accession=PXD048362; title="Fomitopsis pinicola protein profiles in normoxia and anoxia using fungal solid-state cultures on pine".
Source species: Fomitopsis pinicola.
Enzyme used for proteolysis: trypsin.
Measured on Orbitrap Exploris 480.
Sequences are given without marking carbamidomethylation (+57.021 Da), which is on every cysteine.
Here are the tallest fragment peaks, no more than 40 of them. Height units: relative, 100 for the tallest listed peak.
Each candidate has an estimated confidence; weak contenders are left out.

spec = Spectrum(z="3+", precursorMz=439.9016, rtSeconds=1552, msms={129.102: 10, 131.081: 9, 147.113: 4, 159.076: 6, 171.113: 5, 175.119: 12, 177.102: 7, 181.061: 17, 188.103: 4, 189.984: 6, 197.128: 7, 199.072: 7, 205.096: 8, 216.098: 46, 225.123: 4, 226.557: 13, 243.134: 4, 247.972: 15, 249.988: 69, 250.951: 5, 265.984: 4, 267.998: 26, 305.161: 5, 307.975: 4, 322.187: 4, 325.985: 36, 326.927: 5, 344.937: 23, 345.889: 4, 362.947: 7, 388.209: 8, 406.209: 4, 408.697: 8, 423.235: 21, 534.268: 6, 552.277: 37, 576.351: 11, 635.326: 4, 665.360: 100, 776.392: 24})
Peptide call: GTPTELDTDKLK (60%)
Neutral mass: 1316.683 Da
Peak labels: 129.102 = y(1)-H2O; 131.081 = a(2); 147.113 = y(1); 159.076 = b(2)